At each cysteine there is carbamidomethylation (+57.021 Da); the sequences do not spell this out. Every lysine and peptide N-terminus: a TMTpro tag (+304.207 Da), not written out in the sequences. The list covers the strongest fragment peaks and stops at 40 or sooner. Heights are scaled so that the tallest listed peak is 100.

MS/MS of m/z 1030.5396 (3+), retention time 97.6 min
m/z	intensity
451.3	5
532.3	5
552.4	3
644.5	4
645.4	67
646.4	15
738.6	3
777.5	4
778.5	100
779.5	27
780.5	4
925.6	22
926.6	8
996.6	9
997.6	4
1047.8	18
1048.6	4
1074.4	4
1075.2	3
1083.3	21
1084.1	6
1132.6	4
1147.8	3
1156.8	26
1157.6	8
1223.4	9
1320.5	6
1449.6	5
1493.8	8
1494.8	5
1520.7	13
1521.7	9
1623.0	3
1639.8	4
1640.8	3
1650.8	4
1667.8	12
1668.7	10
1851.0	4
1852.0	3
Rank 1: NLIPFDQM[Oxidation]TIEDLNEAFPETK - 0.99
PTMs: oxidation on M8
Matched intensity: 78%
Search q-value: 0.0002
Protein: ATP synthase peripheral stalk subunit d, mitochondrial (ATP5PD, O75947)
Species: Homo sapiens
Precursor neutral mass: 3088.597 Da
Residues whose order the peaks leave open: N1-L2, P4-Q7, M8-I10, D12-L13, N14-E15, P18-E19
Matched peaks:
451.3	5	y1
532.3	5	b2
552.4	3	y2
644.5	4	n/a
645.4	67	b3
646.4	15	b3 iso1
738.6	3	b10-H2O^2
777.5	4	n/a
778.5	100	y4
779.5	27	y4 iso1
780.5	4	n/a
925.6	22	y5
926.6	8	y5 iso1
996.6	9	y6
997.6	4	y6 iso1
1047.8	18	b15^2
1048.6	4	n/a
1074.4	4	n/a
1075.2	3	n/a
1083.3	21	b16^2
1084.1	6	n/a
1132.6	4	b7
1147.8	3	b17-H2O^2
1156.8	26	b17^2
1157.6	8	n/a
1223.4	9	y18^2
1320.5	6	n/a
1449.6	5	n/a
1493.8	8	b10
1494.8	5	b10 iso1
1520.7	13	n/a
1521.7	9	n/a
1623.0	3	b11
1639.8	4	n/a
1640.8	3	n/a
1650.8	4	n/a
1667.8	12	n/a
1668.7	10	n/a
1851.0	4	b13
1852.0	3	b13 iso1

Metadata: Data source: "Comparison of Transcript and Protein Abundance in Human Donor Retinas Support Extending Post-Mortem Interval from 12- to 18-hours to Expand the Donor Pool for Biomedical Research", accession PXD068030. The specimen is from Homo sapiens. Recorded for this sample: material: retina (macular punch inferior to fovea); mixed in multiplex: post-mortem interval 12 h and 18 h, 7 donors; fraction: high pH fraction 27% acetonitrile. Proteins were proteolysed with trypsin. The instrument in this experiment was Orbitrap Eclipse; ions were fragmented by CID. Fragment tolerance: 0.5 m/z.